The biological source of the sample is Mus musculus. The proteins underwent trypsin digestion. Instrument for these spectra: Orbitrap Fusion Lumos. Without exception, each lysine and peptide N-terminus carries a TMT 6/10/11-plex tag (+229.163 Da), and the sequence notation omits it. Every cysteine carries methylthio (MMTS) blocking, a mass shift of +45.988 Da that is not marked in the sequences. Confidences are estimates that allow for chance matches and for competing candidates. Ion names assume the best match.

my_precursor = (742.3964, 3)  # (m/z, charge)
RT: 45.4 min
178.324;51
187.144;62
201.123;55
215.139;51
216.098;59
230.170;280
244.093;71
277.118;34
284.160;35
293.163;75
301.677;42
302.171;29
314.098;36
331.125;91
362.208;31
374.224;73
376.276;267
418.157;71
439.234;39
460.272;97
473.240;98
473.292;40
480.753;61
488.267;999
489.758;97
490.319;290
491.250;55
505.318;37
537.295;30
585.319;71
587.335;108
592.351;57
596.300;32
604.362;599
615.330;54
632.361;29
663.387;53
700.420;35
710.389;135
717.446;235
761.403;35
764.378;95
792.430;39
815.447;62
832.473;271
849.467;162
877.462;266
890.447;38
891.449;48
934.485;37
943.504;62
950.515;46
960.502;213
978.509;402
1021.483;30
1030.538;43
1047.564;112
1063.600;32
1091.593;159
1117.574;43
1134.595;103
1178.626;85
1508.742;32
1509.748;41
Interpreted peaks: none made
First choice: unknown
Observed mass: 2224.167 Da